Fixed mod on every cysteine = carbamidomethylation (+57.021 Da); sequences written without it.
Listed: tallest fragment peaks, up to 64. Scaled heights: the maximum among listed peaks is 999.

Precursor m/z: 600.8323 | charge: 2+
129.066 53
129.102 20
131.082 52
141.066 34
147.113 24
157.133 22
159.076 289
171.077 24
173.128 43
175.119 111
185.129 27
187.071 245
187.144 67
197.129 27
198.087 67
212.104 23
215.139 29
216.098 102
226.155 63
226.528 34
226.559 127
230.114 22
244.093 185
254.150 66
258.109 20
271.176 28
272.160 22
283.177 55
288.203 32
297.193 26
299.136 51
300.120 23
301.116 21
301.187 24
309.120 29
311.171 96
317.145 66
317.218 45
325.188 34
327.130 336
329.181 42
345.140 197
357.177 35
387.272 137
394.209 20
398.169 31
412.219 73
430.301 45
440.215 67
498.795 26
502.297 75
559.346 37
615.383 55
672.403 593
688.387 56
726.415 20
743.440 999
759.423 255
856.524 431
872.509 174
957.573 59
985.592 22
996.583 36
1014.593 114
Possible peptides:
1. DAGTIAGLDVLR [0.99]
Modifications: none | Chemical formula: C51H89N15O18 | Calculated monoisotopic mass: 1199.6510 Da | Share of listed intensity explained: 73% | Precursor neutral mass: 1199.650 Da
Identified fragments:
- 157.133: int. IA-CO
- 159.076: a2+
- 175.119: y1+
- 185.129: int. IA
- 187.071: b2+
- 187.144: int. TI-CO
- 197.129: int. TI-H2O
- 212.104: int. AGT-H2O
- 215.139: int. TI
- 216.098: a3+
- 230.114: int. AGT
- 244.093: b3+
- 254.150: int. GTI-H2O
- 271.176: y2-NH3+
- 272.160: int. GTI
- 288.203: y2+
- 317.145: a4+
- 327.130: b4-H2O+
- 345.140: b4+
- 357.177: int. AGLD
- 387.272: y3+
- 440.215: b5-H2O+
- 498.795: y10-H2O++
- 502.297: y4+
- 615.383: y5+
- 672.403: y6+
- 726.415: y7-NH3+
- 743.440: y7+
- 856.524: y8+
- 957.573: y9+
- 996.583: y10-H2O+
- 1014.593: y10+
Probably mixed in: GASLIAEELGLK/2 at m/z 600.85, with b2+ 129.066, y1+ 147.113, y3+ 317.218, b4+ 329.181, y4+ 430.301, y5+ 559.346, y6+ 688.387, y7+ 759.423, y8+ 872.509, y9+ 985.592

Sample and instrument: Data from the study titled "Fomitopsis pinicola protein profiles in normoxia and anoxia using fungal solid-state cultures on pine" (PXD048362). Species of origin: Fomitopsis pinicola. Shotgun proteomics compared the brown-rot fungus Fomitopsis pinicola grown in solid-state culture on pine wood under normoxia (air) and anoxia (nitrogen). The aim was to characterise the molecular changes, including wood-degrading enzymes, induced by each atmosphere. The proteins had been digested by trypsin. The peptides were measured on Orbitrap Exploris 480.